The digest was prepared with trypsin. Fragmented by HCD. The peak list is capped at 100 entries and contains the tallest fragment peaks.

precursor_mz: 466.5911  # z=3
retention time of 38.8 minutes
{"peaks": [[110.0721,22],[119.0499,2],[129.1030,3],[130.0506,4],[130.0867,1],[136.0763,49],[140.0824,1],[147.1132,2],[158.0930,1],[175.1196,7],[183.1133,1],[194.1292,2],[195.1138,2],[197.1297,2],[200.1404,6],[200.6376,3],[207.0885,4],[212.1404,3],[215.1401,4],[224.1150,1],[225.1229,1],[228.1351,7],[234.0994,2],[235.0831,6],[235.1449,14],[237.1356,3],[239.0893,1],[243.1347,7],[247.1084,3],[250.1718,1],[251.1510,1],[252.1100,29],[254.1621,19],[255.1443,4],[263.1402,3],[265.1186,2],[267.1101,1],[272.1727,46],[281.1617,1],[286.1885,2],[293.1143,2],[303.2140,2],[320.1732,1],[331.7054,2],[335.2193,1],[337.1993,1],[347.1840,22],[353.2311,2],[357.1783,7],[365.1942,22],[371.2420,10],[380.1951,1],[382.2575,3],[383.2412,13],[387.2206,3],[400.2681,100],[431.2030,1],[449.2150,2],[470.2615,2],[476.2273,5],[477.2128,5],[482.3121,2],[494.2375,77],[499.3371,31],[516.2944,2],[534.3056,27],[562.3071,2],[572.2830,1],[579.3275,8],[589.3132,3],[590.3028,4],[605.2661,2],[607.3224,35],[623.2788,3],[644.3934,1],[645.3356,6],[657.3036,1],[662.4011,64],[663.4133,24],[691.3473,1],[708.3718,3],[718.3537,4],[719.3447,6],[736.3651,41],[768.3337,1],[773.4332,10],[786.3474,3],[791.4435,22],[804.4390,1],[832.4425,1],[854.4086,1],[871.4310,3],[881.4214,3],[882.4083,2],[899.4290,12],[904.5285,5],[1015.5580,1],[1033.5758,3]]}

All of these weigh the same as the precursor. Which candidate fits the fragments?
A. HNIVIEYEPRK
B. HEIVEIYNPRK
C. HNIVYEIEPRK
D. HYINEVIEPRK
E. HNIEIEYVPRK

Answer E: HNIEIEYVPRK. Ion types: b and y; matched: 7 for A, 6 for B, 7 for C, 5 for D and 17 for E.

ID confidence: almost certain
Peak labels: Imm-H = 110.0721, y1-H2O+ = 129.1030, y1-NH3+ = 130.0867, Imm-Y = 136.0763, y1+ = 147.1132, VP internal = 197.1297, NI-CO internal = 200.1404, y3++ = 200.6376, IE-CO internal = 215.1401, a2+ = 224.1150, IE-H2O internal = 225.1229, NI internal = 228.1351, b2-H2O+ = 234.0994, b2-NH3+ = 235.0831, YV-CO internal = 235.1449, IE internal = 243.1347, y4++ = 250.1718, b2+ = 252.1100, PR internal = 254.1621, YV internal = 263.1402, EY-CO internal = 265.1186, y2-NH3+ = 286.1885, EY internal = 293.1143, y2+ = 303.2140, y5++ = 331.7054, a3+ = 337.1993, b3-H2O+ = 347.1840, VPR internal = 353.2311, NIE internal = 357.1783, b3+ = 365.1942, y3-H2O+ = 382.2575, y3-NH3+ = 383.2412, y6-H2O++ = 387.2206, y3+ = 400.2681, NIEI internal = 470.2615, b4-H2O+ = 476.2273, b4-NH3+ = 477.2128, y4-NH3+ = 482.3121, b4+ = 494.2375, y4+ = 499.3371, YVPR internal = 516.2944, a5+ = 579.3275, b5-H2O+ = 589.3132, b5+ = 607.3224, y5+ = 662.4011, a6+ = 708.3718, b6-H2O+ = 718.3537, b6-NH3+ = 719.3447, b6+ = 736.3651, y6-H2O+ = 773.4332, y6+ = 791.4435, a7+ = 871.4310, b7-H2O+ = 881.4214, b7-NH3+ = 882.4083, b7+ = 899.4290, y7+ = 904.5285, y8-H2O+ = 1015.5580, y8+ = 1033.5758